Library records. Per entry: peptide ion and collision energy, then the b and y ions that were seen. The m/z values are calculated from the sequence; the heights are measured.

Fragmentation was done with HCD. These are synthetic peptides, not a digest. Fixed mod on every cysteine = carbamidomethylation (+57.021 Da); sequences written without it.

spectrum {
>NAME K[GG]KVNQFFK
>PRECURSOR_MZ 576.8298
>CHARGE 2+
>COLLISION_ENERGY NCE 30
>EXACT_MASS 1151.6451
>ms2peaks
(147.113 999) "y(1)"
(294.181 759) "y(2)"
(371.240 430) "b(2)"
(430.243 150) "b(6)++"
(441.250 230) "y(3)"
(470.309 220) "b(3)"
(683.351 390) "y(5)"
(712.410 350) "b(5)"
(782.420 949) "y(6)"
(859.478 739) "b(6)"
(910.515 390) "y(7)"
(1006.547 470) "b(7)"
}

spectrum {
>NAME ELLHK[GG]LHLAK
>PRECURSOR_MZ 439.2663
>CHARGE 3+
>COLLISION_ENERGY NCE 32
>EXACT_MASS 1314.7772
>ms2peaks
(147.113 460) "y(1)"
(218.150 440) "y(2)"
(234.650 90) "y(4)++"
(243.134 240) "b(2)"
(291.192 60) "y(5)++"
(331.234 290) "y(3)"
(412.261 80) "y(6)++"
(468.293 230) "y(4)"
(480.791 999) "y(7)++"
(493.277 320) "b(4)"
(537.333 440) "y(8)++"
(581.377 160) "y(5)"
(585.343 130) "b(9)++"
(593.875 80) "y(9)++"
(823.515 250) "y(6)"
}

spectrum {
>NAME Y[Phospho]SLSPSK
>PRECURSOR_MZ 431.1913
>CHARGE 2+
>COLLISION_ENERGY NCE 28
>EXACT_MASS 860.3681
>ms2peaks
(147.113 180) "y(1)"
(234.145 220) "y(2)"
(331.069 200) "b(2)"
(331.198 999) "y(3)"
(418.230 729) "y(4)"
(444.153 30) "b(3)"
(531.185 50) "b(4)"
(531.314 360) "y(5)"
(618.346 440) "y(6)"
}

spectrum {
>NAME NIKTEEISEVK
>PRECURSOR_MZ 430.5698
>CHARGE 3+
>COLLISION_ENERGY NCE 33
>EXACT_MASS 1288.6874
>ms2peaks
(147.113 360) "y(1)"
(228.134 60) "b(2)"
(231.632 50) "y(4)++"
(246.181 589) "y(2)"
(288.174 30) "y(5)++"
(356.229 20) "b(3)"
(375.224 80) "y(3)"
(457.277 30) "b(4)"
(462.256 999) "y(4)"
(531.787 110) "y(9)++"
(575.340 230) "y(5)"
(586.320 50) "b(5)"
(704.383 80) "y(6)"
(715.362 90) "b(6)"
(833.425 60) "y(7)"
(934.473 80) "y(8)"
}

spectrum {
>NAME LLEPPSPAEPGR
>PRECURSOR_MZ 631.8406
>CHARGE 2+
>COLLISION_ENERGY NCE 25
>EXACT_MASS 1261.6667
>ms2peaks
(227.175 90) "b(2)"
(313.666 10) "y(6)++"
(329.193 70) "y(3)"
(356.218 50) "b(3)"
(405.709 40) "y(8)++"
(454.235 999) "y(9)++"
(458.236 10) "y(4)"
(518.757 50) "y(10)++"
(626.326 60) "y(6)"
(713.358 10) "y(7)"
(810.410 60) "y(8)"
(907.463 160) "y(9)"
(1036.506 40) "y(10)"
}

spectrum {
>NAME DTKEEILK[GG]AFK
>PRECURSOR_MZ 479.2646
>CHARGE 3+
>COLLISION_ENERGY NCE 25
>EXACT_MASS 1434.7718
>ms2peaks
(147.113 180) "y(1)"
(183.113 10) "y(3)++"
(217.082 60) "b(2)"
(294.181 280) "y(2)"
(302.135 40) "b(5)++"
(304.182 100) "y(4)++"
(345.177 60) "b(3)"
(358.677 50) "b(6)++"
(360.724 320) "y(5)++"
(365.218 450) "y(3)"
(415.219 30) "b(7)++"
(417.266 70) "y(6)++"
(474.219 50) "b(4)"
(536.288 100) "b(8)++"
(571.806 50) "b(9)++"
(603.262 639) "b(5)"
(607.356 999) "y(4)"
(610.356 210) "y(9)++"
(645.340 30) "b(10)++"
(660.880 50) "y(10)++"
(716.346 659) "b(6)"
(720.440 460) "y(5)"
(829.430 130) "b(7)"
(833.524 20) "y(6)"
}

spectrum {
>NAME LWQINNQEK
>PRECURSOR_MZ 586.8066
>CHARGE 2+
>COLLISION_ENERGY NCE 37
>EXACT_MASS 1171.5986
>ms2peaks
(147.113 576) "y(1)"
(276.155 220) "y(2)"
(300.171 999) "b(2)"
(404.214 203) "y(3)"
(428.229 390) "b(3)"
(518.257 457) "y(4)"
(632.300 931) "y(5)"
(745.384 863) "y(6)"
(873.442 576) "y(7)"
(1059.522 51) "y(8)"
}